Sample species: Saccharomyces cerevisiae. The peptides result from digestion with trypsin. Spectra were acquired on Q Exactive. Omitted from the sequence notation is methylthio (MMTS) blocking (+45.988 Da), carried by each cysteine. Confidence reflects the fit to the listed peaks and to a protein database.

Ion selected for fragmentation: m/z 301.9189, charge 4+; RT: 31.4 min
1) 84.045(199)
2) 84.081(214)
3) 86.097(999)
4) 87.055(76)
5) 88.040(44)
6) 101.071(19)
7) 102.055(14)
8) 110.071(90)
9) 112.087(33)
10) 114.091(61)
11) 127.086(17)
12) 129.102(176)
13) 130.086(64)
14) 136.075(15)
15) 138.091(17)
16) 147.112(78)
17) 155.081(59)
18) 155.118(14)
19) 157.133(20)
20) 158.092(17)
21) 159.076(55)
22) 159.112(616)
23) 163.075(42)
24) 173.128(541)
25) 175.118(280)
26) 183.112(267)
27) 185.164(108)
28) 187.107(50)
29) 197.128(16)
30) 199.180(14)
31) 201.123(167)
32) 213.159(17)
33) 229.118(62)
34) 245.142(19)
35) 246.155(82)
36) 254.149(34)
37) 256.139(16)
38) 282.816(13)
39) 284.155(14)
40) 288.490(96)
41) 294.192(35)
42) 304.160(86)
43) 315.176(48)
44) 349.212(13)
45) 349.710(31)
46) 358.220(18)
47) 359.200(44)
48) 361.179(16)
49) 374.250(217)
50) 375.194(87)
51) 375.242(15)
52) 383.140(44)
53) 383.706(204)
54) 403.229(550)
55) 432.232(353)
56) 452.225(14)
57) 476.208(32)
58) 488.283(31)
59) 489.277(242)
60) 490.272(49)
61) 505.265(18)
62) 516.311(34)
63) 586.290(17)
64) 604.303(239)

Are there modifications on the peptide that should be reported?
None to report.

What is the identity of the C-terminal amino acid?
Arginine, written R.

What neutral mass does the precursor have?
Result 1203.646 Da; calc: (m/z − 1.00728) × 4.

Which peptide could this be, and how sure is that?
EVIPHRNPSR
Estimated probability: 0.99

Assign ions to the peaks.
175.12  y1
359.20  y3
315.18  y5^2+
383.71  y6^2+
256.14  y6^3+
432.23  y7^2+
288.49  y7^3+
229.12  b2
158.09  y1-NH3
375.19  y6-NH3^2+
102.06  a1
201.12  a2
505.27  internal PHRN
84.05  imm. E-H2O
86.10  imm. L/I
87.06  imm. N
110.07  imm. H
112.09  imm. R-NH3

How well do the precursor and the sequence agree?
The error is -0.6 ppm relative to the theoretical m/z of 301.9191.

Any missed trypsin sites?
1 missed, following R6.

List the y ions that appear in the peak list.
y1, y3, y5, y6 and y7.

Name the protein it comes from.
Uncharacterized membrane protein TOS7 (TOS7, Q08157), residues 366 to 375.